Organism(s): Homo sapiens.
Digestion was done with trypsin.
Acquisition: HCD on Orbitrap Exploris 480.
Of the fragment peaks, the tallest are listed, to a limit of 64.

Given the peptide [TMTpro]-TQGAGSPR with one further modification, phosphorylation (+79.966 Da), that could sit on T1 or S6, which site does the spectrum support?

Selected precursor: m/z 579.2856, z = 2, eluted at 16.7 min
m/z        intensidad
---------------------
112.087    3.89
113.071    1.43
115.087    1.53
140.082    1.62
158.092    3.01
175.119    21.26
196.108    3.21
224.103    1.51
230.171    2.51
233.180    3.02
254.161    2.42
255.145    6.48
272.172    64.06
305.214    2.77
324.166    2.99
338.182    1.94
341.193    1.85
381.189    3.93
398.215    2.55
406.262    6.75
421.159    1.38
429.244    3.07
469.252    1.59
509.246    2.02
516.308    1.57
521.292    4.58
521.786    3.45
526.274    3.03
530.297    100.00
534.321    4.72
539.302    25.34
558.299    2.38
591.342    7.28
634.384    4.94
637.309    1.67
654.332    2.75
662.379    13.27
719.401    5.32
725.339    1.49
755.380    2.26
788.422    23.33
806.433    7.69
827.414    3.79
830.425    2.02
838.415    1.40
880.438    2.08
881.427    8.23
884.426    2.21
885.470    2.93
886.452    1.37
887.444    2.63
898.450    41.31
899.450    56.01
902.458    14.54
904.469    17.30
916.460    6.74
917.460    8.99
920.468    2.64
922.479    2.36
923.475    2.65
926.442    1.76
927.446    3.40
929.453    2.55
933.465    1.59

b1 at 406.262, b3 at 591.342 and b4 at 662.379: consistent with S6, not with T1. The modification resides on S6; written in full, [TMTpro]-TQGAGS[Phospho]PR.

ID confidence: 99%
Marked peaks:
112.087 imm. R-NH3
158.092 y1-NH3
175.119 y1
254.161 y2-H2O
255.145 y2-NH3
272.172 y2
305.214 intact tag
341.193 y3-H3PO4
398.215 y4-H3PO4
406.262 b1
421.159 y3-H2O
469.252 y5-H3PO4
516.308 b2-H2O
526.274 y6-H3PO4
530.297 prec-H3PO4²⁺
534.321 b2
591.342 b3
634.384 a4
654.332 y7-H3PO4
662.379 b4
719.401 b5
788.422 b6-H3PO4
885.470 b7-H3PO4